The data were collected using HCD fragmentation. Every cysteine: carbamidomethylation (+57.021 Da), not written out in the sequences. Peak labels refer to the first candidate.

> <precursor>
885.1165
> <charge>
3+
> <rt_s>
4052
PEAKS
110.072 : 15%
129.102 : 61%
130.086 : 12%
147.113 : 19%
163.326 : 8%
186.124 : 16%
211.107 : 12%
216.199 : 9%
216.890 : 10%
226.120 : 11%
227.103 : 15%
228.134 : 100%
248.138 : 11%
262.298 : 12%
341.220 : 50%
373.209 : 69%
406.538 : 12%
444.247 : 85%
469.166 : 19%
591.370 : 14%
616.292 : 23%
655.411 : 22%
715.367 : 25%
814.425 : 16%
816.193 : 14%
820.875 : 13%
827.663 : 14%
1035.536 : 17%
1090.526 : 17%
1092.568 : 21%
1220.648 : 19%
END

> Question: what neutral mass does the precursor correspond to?
By the relation M = (m/z − 1.00728) × 3, M is 2652.328 Da.

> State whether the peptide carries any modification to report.
The answer is no.

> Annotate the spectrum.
{"228.13": "b2", "444.25": "y4", "373.21": "y3", "129.10": "y1-H2O", "341.22": "b3", "715.37": "y7", "616.29": "y6", "1092.57": "b10", "469.17": "int. HSED", "147.11": "y1", "1220.65": "b11", "1090.53": "y10", "1035.54": "b9", "814.43": "y8", "186.12": "int. GK", "110.07": "Imm-H", "227.10": "int. PE", "591.37": "b5", "130.09": "y1-NH3", "211.11": "b2-NH3"}

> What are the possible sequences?
INILHSEDLGKDVEFEVVGDAPEK
Reliability: 0.99
Also possible: none

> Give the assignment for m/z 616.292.
It is y6 at m/z 616.292: the last 6 residues (GDAPEK), charge 1+.

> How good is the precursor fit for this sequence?
From the calculated m/z, 885.1167, an error of -0.2 ppm follows.

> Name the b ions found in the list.
b2, b3, b5, b9, b10 and b11.